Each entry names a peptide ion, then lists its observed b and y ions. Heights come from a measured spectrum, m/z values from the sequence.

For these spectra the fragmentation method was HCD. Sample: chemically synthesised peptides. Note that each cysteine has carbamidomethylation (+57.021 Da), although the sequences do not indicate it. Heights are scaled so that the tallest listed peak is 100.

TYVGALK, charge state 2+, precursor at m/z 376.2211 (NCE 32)
487.324: 100 <y5>
388.255: 49 <y4>
147.113: 31 <y1>
265.118: 26 <b2>
260.197: 24 <y2>
650.387: 19 <y6>
331.234: 8 <y3>
325.697: 3 <y6^2+>
244.166: 2 <y5^2+>

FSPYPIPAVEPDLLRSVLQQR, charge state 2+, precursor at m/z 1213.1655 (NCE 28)
1112.690: 100 <y9>
1096.115: 71 <y19^2+>
662.888: 62 <y11^2+>
1324.770: 57 <y11>
966.057: 51 <y17^2+>
860.989: 49 <y15^2+>
1313.641: 44 <b12>
1101.562: 40 <b10>
175.119: 28 <y1>
705.361: 25 <b6>
1720.970: 19 <y15>
1139.631: 13 <y20^2+>
972.519: 12 <b9>
730.421: 9 <y6>
495.224: 9 <b4>
643.389: 5 <y5>
303.178: 4 <y2>

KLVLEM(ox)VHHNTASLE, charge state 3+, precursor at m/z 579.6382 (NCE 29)
148.060: 100 <y1>
738.885: 48 <b13^2+>
261.145: 24 <y2>
695.369: 23 <b12^2+>
795.427: 15 <b14^2+>
659.850: 13 <b11^2+>
748.364: 12 <y13^2+>
609.327: 11 <b10^2+>
242.186: 8 <b2>
552.305: 4 <b9^2+>
341.255: 3 <b3>
966.544: 3 <b8>
454.339: 2 <b4>
348.177: 2 <y3>

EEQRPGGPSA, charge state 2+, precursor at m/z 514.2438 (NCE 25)
485.235: 100 <y6>
769.395: 52 <y8>
274.140: 50 <y3>
641.337: 47 <y7>
543.252: 33 <b4>
754.348: 25 <b7>
259.092: 19 <b2>
331.161: 12 <y4>
469.720: 12 <b9^2+>
385.201: 10 <y8^2+>
426.204: 5 <b8^2+>
387.151: 3 <b3>
388.183: 3 <y5>
898.438: 3 <y9>
697.326: 3 <b6>
449.723: 3 <y9^2+>
177.087: 3 <y2>
377.678: 3 <b7^2+>

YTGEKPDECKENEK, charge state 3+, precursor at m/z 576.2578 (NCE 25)
731.828: 100 <y12^2+>
782.351: 43 <y13^2+>
265.118: 20 <b2>
404.187: 9 <y6^2+>
468.708: 9 <y7^2+>
638.796: 7 <y10^2+>
791.357: 7 <b7>
574.748: 7 <y9^2+>
1148.489: 5 <y9>
790.830: 3 <b13^2+>
920.400: 3 <b8>
703.317: 2 <y11^2+>
147.113: 2 <y1>
519.241: 2 <y4>
451.182: 2 <b4>
647.336: 2 <y5>
807.367: 1 <y6>
390.198: 1 <y3>
936.409: 1 <y7>
276.155: 1 <y2>
1080.430: 1 <b9>
669.288: 1 <b11^2+>
579.277: 1 <b5>
324.172: 1 <y5^2+>
460.703: 1 <b8^2+>
540.719: 1 <b9^2+>
726.309: 1 <b12^2+>
322.140: 1 <b3>
1051.436: 1 <y8>
396.182: 1 <b7^2+>

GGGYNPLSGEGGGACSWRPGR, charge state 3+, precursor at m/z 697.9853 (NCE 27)
822.389: 100 <y16^2+>
717.321: 24 <y14^2+>
879.410: 20 <y17^2+>
673.805: 19 <y13^2+>
773.863: 8 <y15^2+>
580.773: 6 <y11^2+>
449.178: 4 <b5>
335.135: 3 <b4>
645.294: 3 <y12^2+>
659.315: 2 <b7>
989.453: 1 <y19^2+>
989.473: 1 <y8>
746.347: 1 <b8>
329.193: 1 <y3>
960.942: 1 <y18^2+>
552.262: 1 <y10^2+>
172.072: 1 <b3>
546.231: 1 <b6>
932.411: 1 <b10>
523.751: 1 <y9^2+>
175.119: 1 <y1>

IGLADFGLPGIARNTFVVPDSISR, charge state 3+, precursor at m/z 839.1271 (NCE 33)
864.973: 100 <y16^2+>
950.026: 46 <y18^2+>
1023.560: 42 <y19^2+>
1081.074: 31 <y20^2+>
462.267: 29 <y4>
1116.592: 28 <y21^2+>
674.347: 20 <y6>
674.351: 20 <b7>
284.197: 19 <b3>
171.113: 15 <b2>
921.515: 9 <y17^2+>
921.517: 9 <b18^2+>
1201.645: 9 <y23^2+>
175.119: 8 <y1>
816.447: 7 <y15^2+>
773.415: 6 <y7>
731.394: 6 <y13^2+>
872.484: 6 <y8>
470.261: 5 <b5>
941.509: 5 <b10>
1019.552: 3 <y9>
355.234: 3 <b4>
787.435: 3 <b8>
337.677: 2 <y6^2+>
577.294: 2 <y5>
698.391: 2 <b14^2+>

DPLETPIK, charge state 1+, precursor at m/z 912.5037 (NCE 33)
357.250: 100 <y3>
797.477: 79 <y7>
458.297: 51 <y4>
455.214: 34 <b4>
556.261: 32 <b5>
326.171: 22 <b3>
147.113: 19 <y1>
213.087: 14 <b2>
587.340: 12 <y5>
260.197: 10 <y2>
653.314: 3 <b6>
700.424: 3 <y6>
766.398: 2 <b7>

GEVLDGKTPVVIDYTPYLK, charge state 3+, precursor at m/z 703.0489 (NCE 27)
899.451: 100 <y7>
1012.535: 66 <y8>
996.536: 53 <b10>
784.424: 49 <y6>
1095.604: 44 <b11>
286.140: 38 <b3>
520.313: 38 <y4>
187.071: 30 <b2>
911.503: 26 <y16^2+>
621.361: 23 <y5>
800.415: 18 <b8>
854.961: 18 <y15^2+>
1111.603: 17 <y9>
1307.725: 16 <y11>
961.038: 13 <y17^2+>
548.306: 13 <b11^2+>
797.448: 12 <y14^2+>
506.771: 12 <y8^2+>
449.237: 11 <b9^2+>
498.772: 8 <b10^2+>
147.113: 7 <y1>
399.224: 6 <b4>
654.366: 5 <y11^2+>
260.197: 5 <y2>
699.367: 4 <b7>
1323.715: 4 <b13>
514.251: 4 <b5>
1408.772: 4 <y12>
897.468: 3 <b9>
556.305: 3 <y9^2+>
662.361: 2 <b13^2+>

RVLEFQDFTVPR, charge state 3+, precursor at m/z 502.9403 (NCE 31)
498.303: 100 <b4>
472.288: 72 <y4>
734.383: 54 <y6>
619.356: 40 <y5>
645.372: 38 <b5>
888.457: 33 <b7>
272.172: 27 <y2>
371.240: 22 <y3>
369.261: 20 <b3>
773.430: 10 <b6>
175.119: 6 <y1>
862.442: 5 <y7>
256.177: 4 <b2>
310.182: 2 <y5^2+>
323.190: 2 <b5^2+>
444.732: 2 <b7^2+>
1035.526: 1 <b8>
249.655: 1 <b4^2+>
568.790: 1 <b9^2+>
387.219: 1 <b6^2+>
136.589: 1 <y2^2+>
186.124: 1 <y3^2+>

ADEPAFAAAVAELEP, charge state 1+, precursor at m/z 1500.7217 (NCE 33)
844.384: 100 <b9>
773.346: 80 <b8>
702.309: 50 <b7>
631.272: 41 <b6>
943.452: 35 <b10>
1014.489: 33 <b11>
484.204: 32 <b5>
316.114: 19 <b3>